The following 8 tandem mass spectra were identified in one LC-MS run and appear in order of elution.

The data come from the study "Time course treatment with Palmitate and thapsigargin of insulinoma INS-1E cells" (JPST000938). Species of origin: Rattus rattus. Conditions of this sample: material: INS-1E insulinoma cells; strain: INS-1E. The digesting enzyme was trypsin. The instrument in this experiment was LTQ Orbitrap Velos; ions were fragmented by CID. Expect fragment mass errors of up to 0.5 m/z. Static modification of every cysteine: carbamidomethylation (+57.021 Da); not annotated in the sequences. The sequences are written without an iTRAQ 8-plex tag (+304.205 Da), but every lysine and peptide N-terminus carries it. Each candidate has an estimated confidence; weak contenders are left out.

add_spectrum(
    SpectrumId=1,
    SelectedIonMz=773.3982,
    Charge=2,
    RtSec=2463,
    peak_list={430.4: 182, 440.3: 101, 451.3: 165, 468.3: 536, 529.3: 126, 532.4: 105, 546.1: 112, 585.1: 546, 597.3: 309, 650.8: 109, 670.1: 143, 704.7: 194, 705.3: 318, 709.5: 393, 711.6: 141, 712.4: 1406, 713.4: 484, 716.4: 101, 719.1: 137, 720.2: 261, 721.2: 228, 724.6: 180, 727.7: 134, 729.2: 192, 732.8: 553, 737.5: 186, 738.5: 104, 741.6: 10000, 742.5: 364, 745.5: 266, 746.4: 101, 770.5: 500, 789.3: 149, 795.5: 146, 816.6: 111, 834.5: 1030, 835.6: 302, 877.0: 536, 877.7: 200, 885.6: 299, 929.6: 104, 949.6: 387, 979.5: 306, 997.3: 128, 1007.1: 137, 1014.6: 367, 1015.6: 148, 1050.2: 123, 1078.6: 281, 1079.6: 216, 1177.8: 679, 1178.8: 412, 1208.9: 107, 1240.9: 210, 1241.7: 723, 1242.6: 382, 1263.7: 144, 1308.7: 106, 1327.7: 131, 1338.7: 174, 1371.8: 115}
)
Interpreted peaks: 468.3 is b1, 597.3 is b2, 712.4 is b3, 713.4 is b3+i, 834.5 is y8, 835.6 is y8+i, 949.6 is y9, 1078.6 is y10, 1079.6 is y10+i
Possible sequences:
#1 YEDGM(ox)TVGVVR: good, 90%

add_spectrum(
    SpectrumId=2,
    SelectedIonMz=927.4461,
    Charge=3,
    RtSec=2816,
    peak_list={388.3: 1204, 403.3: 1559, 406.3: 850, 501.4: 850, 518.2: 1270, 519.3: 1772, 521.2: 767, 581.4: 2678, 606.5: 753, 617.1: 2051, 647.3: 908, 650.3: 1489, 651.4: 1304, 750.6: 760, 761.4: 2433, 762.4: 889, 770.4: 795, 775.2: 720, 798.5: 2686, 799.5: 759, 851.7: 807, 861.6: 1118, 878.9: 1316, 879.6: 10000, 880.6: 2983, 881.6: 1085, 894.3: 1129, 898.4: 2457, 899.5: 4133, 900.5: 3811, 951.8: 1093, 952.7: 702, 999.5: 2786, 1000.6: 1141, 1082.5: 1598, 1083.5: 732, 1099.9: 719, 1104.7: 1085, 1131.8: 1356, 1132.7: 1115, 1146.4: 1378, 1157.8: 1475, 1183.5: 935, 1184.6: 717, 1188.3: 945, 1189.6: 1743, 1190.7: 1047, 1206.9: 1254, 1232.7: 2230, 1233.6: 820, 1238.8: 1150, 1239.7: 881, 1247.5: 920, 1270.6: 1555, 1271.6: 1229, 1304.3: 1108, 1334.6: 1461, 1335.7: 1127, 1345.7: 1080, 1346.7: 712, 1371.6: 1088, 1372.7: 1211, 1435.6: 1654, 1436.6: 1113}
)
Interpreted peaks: 403.3 is y3, 406.3 is b1, 501.4 is b2-18, 518.2 is y4, 519.3 is b2, 606.5 is b3, 647.3 is y5, 750.6 is b5, 761.4 is y6, 762.4 is y6+i, 775.2 is y13(2+), 861.6 is b6-18, 879.6 is b6, 880.6 is b6+i, 898.4 is y7, 951.8 is y17(2+), 999.5 is y8, 1000.6 is y8+i, 1104.7 is b8, 1131.8 is y21(2+), 1146.4 is y9, 1188.3 is y22(2+), 1189.6 is b20(2+), 1232.7 is b10, 1233.6 is b10+i, 1247.5 is y10, 1334.6 is y11, 1335.7 is y11+i, 1345.7 is b11, 1346.7 is b11+i, 1435.6 is y12, 1436.6 is y12+i
Possible sequences:
#1 TISSGEPQGALTSTM(ox)THNEDLDR: firm, 99%

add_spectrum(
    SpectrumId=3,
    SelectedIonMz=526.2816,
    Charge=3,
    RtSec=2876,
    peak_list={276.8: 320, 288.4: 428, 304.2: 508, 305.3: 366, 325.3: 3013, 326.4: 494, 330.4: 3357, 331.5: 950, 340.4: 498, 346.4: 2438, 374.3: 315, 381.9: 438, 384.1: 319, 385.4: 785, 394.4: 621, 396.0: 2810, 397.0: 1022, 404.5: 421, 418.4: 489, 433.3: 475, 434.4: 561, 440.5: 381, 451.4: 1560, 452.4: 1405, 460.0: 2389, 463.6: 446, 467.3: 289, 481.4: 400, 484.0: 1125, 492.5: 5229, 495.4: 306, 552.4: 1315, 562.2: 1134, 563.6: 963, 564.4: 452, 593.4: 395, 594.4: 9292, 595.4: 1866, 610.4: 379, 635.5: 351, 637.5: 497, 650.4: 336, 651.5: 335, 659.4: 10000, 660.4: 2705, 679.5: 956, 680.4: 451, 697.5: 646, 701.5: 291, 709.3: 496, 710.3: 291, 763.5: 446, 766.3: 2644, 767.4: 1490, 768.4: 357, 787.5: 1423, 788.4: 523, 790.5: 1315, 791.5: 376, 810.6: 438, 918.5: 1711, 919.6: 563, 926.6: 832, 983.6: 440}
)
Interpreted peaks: 304.2 is y2, 330.4 is y5(2+), 346.4 is b4(2+), 394.4 is y6(2+), 396.0 is b5(2+), 433.3 is y3, 460.0 is b6(2+), 492.5 is y8(2+), 495.4 is a2, 562.2 is y4, 563.6 is y10(2+), 594.4 is b3, 595.4 is b3+i, 637.5 is b9(2+), 659.4 is y5, 660.4 is y5+i, 787.5 is y6, 788.4 is y6+i, 790.5 is b5, 791.5 is b5+i, 918.5 is b6, 919.6 is b6+i, 983.6 is y8
Possible sequences:
#1 FAAPVQPEEER: firm, 99%

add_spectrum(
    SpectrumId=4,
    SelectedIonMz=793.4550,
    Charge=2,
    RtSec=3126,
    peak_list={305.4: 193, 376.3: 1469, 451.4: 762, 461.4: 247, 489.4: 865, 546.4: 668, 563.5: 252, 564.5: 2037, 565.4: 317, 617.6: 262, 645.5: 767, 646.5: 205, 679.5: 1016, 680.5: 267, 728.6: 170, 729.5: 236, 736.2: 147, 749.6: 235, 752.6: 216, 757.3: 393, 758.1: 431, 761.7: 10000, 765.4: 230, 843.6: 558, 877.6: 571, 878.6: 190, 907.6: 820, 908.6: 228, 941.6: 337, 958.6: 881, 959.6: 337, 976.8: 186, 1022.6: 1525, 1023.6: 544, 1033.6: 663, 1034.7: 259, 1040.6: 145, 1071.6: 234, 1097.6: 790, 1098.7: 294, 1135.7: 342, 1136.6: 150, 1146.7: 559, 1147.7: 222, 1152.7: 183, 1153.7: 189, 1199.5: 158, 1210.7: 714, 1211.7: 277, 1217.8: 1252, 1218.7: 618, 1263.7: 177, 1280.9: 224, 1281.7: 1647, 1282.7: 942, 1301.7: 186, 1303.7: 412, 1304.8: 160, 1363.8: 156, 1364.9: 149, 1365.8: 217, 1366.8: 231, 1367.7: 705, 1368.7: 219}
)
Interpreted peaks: 376.3 is b1, 451.4 is y1, 461.4 is a2, 489.4 is b2, 546.4 is b3, 564.5 is y2, 565.4 is y2+i, 617.6 is a4, 645.5 is b4, 646.5 is b4+i, 679.5 is y3, 680.5 is y3+i, 907.6 is b6, 908.6 is b6+i, 941.6 is y5, 1022.6 is b7, 1097.6 is y7, 1098.7 is y7+i, 1135.7 is b8, 1136.6 is b8+i, 1210.7 is y8, 1211.7 is y8+i
Possible sequences:
#1 ALGVM(ox)DDLK: firm, 99%

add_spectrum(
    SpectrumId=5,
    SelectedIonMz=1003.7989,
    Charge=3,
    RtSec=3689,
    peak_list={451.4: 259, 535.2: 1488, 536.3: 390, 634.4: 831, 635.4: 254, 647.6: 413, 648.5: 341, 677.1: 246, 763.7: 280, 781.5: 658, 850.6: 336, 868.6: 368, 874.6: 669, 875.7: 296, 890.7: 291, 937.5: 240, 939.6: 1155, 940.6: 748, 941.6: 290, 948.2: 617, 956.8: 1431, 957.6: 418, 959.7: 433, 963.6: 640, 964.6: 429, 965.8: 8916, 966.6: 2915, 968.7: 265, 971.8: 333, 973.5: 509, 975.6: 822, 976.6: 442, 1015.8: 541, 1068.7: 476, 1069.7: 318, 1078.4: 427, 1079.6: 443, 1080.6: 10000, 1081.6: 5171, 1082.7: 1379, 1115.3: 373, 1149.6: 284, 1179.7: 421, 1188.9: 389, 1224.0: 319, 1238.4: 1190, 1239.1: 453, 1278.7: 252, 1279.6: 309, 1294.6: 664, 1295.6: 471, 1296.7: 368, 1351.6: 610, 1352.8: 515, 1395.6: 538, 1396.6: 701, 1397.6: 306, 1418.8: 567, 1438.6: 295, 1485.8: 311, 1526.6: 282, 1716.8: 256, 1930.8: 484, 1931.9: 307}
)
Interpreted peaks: 535.2 is y4, 536.3 is y4+i, 634.4 is y5, 635.4 is y5+i, 781.5 is y6, 868.6 is b5, 939.6 is y8, 940.6 is y8+i, 956.8 is y18-18(2+) or y18-17(2+), 963.6 is b6-18, 965.8 is y18(2+), 971.8 is b16(2+), 1068.7 is y9, 1069.7 is y9+i, 1080.6 is b7, 1081.6 is b7+i, 1115.3 is b19(2+), 1188.9 is b20(2+), 1238.4 is b21(2+), 1294.6 is y11, 1295.6 is y11+i, 1351.6 is y12, 1352.8 is y12+i, 1438.6 is y13
Possible sequences:
#1 QCSSTLVPGSYSSGPEEGTFVCAER: good, 90%

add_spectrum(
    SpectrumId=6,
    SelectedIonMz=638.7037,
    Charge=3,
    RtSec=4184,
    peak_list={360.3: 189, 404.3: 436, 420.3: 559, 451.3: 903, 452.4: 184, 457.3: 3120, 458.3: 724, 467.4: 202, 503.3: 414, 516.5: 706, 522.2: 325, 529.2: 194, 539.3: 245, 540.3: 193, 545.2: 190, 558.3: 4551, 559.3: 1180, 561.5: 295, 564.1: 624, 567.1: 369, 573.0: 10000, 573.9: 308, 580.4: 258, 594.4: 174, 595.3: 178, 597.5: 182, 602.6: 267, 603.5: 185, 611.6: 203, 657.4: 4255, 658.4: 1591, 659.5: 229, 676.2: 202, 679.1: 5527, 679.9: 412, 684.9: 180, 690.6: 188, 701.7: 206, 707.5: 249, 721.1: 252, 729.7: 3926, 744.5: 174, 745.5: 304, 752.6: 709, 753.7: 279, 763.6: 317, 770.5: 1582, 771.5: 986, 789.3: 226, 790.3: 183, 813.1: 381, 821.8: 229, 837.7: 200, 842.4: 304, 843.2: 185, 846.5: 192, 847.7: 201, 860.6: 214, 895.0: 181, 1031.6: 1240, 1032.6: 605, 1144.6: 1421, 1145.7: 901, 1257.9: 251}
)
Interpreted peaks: 404.3 is b1, 457.3 is y5, 458.3 is y5+i, 503.3 is b2, 558.3 is y6, 559.3 is y6+i, 573.0 is b8(2+), 657.4 is y7, 658.4 is y7+i, 679.1 is b10(2+), 729.7 is b11(2+), 745.5 is b4, 770.5 is y8, 771.5 is y8+i, 860.6 is b5, 1031.6 is b7, 1032.6 is b7+i, 1144.6 is b8, 1145.7 is b8+i, 1257.9 is b9
Possible sequences:
#1 VVLEDGNLLVTPGAGR: firm, 99%

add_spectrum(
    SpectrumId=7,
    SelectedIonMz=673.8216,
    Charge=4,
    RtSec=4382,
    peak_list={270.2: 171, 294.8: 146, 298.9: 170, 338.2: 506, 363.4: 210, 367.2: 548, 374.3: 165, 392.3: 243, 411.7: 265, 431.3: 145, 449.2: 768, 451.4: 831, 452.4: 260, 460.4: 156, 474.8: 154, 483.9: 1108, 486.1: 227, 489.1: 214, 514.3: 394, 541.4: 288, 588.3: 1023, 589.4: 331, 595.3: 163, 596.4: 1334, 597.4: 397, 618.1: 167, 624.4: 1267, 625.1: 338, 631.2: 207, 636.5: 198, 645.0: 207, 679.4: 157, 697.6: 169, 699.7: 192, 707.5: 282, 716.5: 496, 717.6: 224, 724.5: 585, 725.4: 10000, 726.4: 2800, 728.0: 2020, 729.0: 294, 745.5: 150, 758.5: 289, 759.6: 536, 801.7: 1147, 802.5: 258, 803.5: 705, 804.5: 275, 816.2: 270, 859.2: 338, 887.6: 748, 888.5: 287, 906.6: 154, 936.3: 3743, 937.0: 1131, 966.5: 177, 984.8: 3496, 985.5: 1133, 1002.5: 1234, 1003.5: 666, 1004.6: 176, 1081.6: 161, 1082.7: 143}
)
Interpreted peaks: 338.2 is y2, 392.3 is b1, 449.2 is b2, 451.4 is y3, 452.4 is y3+i, 483.9 is y7(2+), 541.4 is y8(2+), 588.3 is y4, 589.4 is y4+i, 596.4 is b3, 597.4 is b3+i, 624.4 is y15(3+), 707.5 is b4-18, 716.5 is y5, 717.6 is y5+i, 725.4 is b4, 726.4 is b4+i, 728.0 is y11(2+), 801.7 is y12(2+), 803.5 is y6, 859.2 is y13(2+), 887.6 is y14(2+), 936.3 is y15(2+), 984.8 is y16(2+)
Possible sequences:
#1 SGFEPPGDFPFEDYSQHIYR: firm, 99%

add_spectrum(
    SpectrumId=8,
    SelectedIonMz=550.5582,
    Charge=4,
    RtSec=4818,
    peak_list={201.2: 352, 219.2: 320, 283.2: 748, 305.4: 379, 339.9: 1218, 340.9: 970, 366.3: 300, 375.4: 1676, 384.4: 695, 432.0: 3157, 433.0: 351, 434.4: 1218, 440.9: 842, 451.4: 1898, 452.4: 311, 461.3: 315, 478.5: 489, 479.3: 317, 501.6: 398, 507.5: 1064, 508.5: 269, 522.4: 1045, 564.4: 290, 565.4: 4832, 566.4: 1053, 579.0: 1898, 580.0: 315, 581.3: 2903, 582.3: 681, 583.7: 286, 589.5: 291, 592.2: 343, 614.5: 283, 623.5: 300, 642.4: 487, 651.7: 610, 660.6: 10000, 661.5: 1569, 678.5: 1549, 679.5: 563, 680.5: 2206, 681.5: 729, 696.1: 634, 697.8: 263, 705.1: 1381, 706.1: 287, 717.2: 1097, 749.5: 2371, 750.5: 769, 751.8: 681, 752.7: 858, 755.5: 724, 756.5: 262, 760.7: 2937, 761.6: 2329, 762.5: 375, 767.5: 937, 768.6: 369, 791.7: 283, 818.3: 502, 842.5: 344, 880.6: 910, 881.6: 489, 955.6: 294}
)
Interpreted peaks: 283.2 is y2(2+), 339.9 is y3(2+), 434.4 is b1 or y1-17, 440.9 is b5(2+), 451.4 is y1, 452.4 is y1+i, 522.4 is b6(2+), 565.4 is y2, 566.4 is y2+i, 579.0 is y7(2+), 581.3 is b2, 582.3 is b2+i, 623.5 is b8(2+), 660.6 is y8(2+), 678.5 is y3, 679.5 is y3+i, 680.5 is b3, 681.5 is b3+i, 705.1 is b9(2+), 717.2 is y9(2+), 749.5 is b4-18, 750.5 is b4-18+i, 760.7 is y10(2+), 767.5 is b4, 768.6 is b4+i, 791.7 is y4, 880.6 is b5, 881.6 is b5+i
Possible sequences:
#1 EFVSLYSDYILNK: firm, 99%